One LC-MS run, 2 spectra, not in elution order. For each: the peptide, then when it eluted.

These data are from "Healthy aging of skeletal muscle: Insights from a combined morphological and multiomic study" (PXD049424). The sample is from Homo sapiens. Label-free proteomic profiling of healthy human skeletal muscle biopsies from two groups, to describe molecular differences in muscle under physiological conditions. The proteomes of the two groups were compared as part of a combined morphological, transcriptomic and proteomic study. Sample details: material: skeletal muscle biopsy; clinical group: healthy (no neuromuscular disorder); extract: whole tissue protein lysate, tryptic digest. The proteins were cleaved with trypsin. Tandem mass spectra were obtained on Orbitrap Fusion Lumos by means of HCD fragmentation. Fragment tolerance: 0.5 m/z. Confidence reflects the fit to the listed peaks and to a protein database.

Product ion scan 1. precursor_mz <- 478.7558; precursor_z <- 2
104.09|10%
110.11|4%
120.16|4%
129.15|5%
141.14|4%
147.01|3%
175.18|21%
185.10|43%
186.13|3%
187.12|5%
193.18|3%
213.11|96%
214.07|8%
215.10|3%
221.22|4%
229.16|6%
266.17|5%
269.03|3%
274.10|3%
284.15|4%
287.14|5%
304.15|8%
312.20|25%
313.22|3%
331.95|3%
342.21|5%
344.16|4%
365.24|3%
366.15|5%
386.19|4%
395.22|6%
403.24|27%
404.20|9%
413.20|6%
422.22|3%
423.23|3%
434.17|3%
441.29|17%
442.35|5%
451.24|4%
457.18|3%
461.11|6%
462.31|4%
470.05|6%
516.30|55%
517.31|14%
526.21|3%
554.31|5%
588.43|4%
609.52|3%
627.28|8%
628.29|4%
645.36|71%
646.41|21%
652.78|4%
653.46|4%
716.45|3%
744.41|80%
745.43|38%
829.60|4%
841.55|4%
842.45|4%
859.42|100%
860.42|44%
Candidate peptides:
#1 PDVEIVER - 0.99
Fragment matches: y1 at 175.18, y2 at 304.15, y3 at 403.24, y4 at 516.30, y5 at 645.36, y6 at 744.41, y7 at 859.42, b2 at 213.11, b3 at 312.20, b4 at 441.29, b5 at 554.31, b6 at 653.46, y2-NH3 at 287.14, y3-NH3 at 386.19, y5-H2O at 627.28, y7-NH3 at 842.45, a2 at 185.10, a3 at 284.15, a4 at 413.20, y3 13C at 404.20, b4 13C at 442.35, y4 13C at 517.31, y5 13C at 646.41, y6 13C at 745.43, y7 13C at 860.42
tR = 76.1 min

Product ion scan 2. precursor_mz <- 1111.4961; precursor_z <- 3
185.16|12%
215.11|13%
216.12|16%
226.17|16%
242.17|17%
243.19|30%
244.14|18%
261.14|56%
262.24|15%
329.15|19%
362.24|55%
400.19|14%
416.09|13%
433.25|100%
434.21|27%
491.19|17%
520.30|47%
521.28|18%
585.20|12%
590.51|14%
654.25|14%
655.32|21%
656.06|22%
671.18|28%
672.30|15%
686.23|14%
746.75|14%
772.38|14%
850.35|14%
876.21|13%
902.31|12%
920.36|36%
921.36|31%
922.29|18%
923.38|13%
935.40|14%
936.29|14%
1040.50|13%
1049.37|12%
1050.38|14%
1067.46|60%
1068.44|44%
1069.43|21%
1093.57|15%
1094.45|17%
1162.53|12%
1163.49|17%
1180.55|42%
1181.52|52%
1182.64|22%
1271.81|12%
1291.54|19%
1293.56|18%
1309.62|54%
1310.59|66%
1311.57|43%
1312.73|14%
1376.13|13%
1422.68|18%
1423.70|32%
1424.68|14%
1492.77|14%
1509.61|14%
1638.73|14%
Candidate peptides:
#1 FSFHDNTAFLEISQLEGTDSGTYTC(+47.98)SATNK - 0.90
Fragment matches: y2 at 261.14, y3 at 362.24, y4 at 433.25, y5 at 520.30, y6 at 671.18, y7 at 772.38, y8 at 935.40, y10 at 1093.57, y24^2 at 1293.56, b8 at 920.36, b9 at 1067.46, b11 at 1309.62, b11^2 at 655.32, b12 at 1422.68, b13 at 1509.61, b15^2 at 876.21, y2-H2O at 243.19, y6-NH3 at 654.25, b8-H2O at 902.31, b9-H2O at 1049.37, b9-NH3 at 1050.38, b11-H2O at 1291.54, b13-NH3 at 1492.77, b10-H2O or y11-H2O at 1162.53, b10-NH3 or y11-NH3 at 1163.49, b10 or y11 at 1180.55, y4 13C at 434.21, y5 13C at 521.28, y6 13C at 672.30, b9 13C at 1068.44
tR = 82.1 min